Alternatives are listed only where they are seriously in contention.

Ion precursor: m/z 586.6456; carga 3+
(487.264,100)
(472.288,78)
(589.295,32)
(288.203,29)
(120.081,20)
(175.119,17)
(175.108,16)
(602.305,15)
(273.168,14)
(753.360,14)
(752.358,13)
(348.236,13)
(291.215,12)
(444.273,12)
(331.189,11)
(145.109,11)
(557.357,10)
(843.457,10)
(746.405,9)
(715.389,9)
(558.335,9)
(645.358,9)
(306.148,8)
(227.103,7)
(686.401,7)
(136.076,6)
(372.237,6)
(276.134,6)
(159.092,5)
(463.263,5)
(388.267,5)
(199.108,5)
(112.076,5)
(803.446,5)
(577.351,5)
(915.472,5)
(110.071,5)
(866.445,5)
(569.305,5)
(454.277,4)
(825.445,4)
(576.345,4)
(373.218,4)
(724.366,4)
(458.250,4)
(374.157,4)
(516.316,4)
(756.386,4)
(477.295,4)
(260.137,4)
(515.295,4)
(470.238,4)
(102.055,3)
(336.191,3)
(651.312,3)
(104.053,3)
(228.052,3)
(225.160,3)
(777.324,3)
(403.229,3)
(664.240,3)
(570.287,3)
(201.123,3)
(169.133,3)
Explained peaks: [(175.119, "y1"), (288.203, "y2"), (403.229, "y3"), (516.316, "y4"), (645.358, "y5"), (746.405, "y6"), (843.457, "y7"), (331.189, "b1"), (444.273, "b2"), (557.357, "b3"), (686.401, "b4"), (915.472, "b6"), (825.445, "y7-H2O"), (102.055, "immonium E"), (159.092, "immonium W"), (145.109, "intact tag")]
Ranking: {"[iTRAQ4plex]-WILENDPTELDLR": 0.99}
Modifications: an iTRAQ 4-plex tag on the N-terminus
Calculated monoisotopic mass: 1756.9117 Da
Intensity explained: 23%
Cleavages seen: 11 of 12
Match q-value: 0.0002
Protein: E3 ubiquitin-protein ligase NEDD4 (Nedd4, P46935)
Position in protein: 674-686
Organism: Mus musculus
Residues the ladder does not order: N5-D6

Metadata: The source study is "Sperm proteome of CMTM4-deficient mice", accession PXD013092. The sample analysed here came from Mus musculus. Sample conditions: material: sperm; itraq mix: Cmtm4 knockout and wild type. The proteins were cleaved with trypsin. The spectra were recorded on Q Exactive.